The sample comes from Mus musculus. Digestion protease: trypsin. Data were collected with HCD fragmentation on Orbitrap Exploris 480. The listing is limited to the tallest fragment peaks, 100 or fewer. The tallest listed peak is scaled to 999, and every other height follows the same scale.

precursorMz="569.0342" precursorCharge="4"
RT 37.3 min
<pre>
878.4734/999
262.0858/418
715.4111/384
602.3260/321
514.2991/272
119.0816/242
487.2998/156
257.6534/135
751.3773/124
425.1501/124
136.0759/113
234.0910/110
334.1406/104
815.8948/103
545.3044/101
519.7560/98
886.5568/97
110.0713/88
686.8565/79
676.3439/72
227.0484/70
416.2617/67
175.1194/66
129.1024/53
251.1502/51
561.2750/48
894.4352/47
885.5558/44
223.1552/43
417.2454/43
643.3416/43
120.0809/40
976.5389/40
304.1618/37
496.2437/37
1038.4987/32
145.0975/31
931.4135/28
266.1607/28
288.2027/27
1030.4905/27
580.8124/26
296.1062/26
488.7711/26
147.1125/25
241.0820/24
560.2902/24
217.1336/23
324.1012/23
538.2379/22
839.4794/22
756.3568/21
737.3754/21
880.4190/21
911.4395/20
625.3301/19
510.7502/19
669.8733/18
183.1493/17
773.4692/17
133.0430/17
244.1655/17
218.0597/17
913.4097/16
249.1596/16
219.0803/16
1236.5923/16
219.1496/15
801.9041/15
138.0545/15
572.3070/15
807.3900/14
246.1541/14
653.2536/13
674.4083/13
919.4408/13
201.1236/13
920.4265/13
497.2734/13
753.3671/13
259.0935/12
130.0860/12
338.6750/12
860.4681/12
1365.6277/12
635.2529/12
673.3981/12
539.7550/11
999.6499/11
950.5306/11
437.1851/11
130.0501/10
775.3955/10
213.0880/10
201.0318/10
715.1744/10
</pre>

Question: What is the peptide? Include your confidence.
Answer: {"HKELFALHPSPDEEEPIER": 0.98}

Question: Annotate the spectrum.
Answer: imm(H) = 110.0713, imm(F) = 120.0809, y1 = 175.1194, y4^2+ = 257.6534, b2 = 266.1607, y2 = 304.1618, y3 = 417.2454, b8^2+ = 488.7711, y4-NH3 = 497.2734, y4 = 514.2991, b10-NH3^2+ = 572.3070, b10^2+ = 580.8124, y5-H2O = 625.3301, y5 = 643.3416, b12^2+ = 686.8565, b13^2+ = 751.3773, b14-NH3^2+ = 807.3900, b14^2+ = 815.8948, b7 = 839.4794, b15^2+ = 880.4190, b16-NH3^2+ = 920.4265, b8 = 976.5389